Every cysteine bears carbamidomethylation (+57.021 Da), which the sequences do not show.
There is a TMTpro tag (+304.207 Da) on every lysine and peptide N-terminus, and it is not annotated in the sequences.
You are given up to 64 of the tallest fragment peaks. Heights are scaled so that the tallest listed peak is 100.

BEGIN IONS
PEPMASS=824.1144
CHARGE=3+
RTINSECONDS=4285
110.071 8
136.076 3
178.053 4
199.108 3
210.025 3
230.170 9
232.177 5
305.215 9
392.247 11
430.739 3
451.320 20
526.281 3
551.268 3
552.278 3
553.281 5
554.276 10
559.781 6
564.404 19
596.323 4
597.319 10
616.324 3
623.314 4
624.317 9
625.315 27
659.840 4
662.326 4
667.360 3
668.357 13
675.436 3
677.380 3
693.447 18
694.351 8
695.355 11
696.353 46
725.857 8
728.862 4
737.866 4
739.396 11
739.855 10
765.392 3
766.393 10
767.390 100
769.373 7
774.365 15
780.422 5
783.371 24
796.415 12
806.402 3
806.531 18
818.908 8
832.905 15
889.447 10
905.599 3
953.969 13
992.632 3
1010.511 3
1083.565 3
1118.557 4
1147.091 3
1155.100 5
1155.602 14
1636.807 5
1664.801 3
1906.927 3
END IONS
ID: HFRDEELSCSVLELK [0.99]
Modifications: only the fixed ones
Share of listed intensity explained: 36%
Bonds covered: 10 of 14
Peak assignments:
imm(H): 110.071
cleaved tag: 305.215
b4++: 430.739
y1: 451.320
b6-NH3++: 551.268
b6++: 559.781
y2: 564.404
b7++: 616.324
b8++: 659.840
y3-H2O: 675.436
y3: 693.447
b9++: 739.855
b10-H2O++: 774.365
b10++: 783.371
y4: 806.531
b11++: 832.905
b12++: 889.447
y5: 905.599
b13++: 953.969
y6: 992.632
b14++: 1010.511
b6: 1118.557
a11: 1636.807
b11: 1664.801
b13: 1906.927

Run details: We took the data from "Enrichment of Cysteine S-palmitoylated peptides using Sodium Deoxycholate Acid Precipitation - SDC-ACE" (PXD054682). Species listed for the study: Acyrthosiphon pisum and Mus musculus. Recorded for this sample: material: tissue membrane protein fraction (pooled TMT mix of six tissues); tmt channels: kidney, heart, brain, liver, brown adipose tissue, white adipose tissue (2 replicates each), tissue mixture; extract: SDC-ACE enriched de-palmitoylated peptides; method: TMTpro labelling, high pH RP fractionation, Orbitrap Exploris 480, HCD; fraction: high pH fraction 05. Proteins were subjected to digestion with trypsin. The data were collected using HCD fragmentation.